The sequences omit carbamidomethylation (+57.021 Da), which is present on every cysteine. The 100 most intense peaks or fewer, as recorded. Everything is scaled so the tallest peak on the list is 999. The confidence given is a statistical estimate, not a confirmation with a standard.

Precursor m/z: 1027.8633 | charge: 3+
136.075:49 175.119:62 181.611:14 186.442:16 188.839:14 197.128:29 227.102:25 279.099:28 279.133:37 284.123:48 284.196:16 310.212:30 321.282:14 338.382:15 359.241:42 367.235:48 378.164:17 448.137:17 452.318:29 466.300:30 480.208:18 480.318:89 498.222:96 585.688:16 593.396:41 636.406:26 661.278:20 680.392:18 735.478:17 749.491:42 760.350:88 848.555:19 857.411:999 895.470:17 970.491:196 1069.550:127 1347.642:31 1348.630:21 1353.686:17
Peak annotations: [(175.12, "y1 +R"), (359.24, "y3 +AI"), (760.35, "y7"), (857.41, "y8 +P"), (970.49, "y9 +I"), (1069.55, "y10 +V"), (1347.64, "y12 +DY"), (284.20, "b3 +LGI"), (480.32, "b5 +PV"), (593.40, "b6 +I"), (749.49, "b8 +GV"), (848.56, "b9 +V"), (452.32, "a5"), (197.13, "internal PV"), (227.10, "internal PE"), (284.12, "internal PEG"), (310.21, "internal IPV"), (367.24, "internal GIPV"), (378.16, "internal VDY"), (466.30, "internal PVIGV"), (661.28, "internal PEGVDY"), (136.08, "Y immonium")]
Best hit: LGIPVIGVVDTNSSPEGVDYVIPGNDDAIR
Assignment confidence: 90%
Runners-up: none found
Calculated monoisotopic mass: 3080.5666 Da | Share of listed intensity explained: 84% | Bond coverage: 12 of 29 | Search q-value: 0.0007

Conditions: Enzyme used for proteolysis: trypsin. Instrument for these spectra: Orbitrap Fusion. Where isotope peaks gave a fragment's charge, it was converted to its singly charged m/z.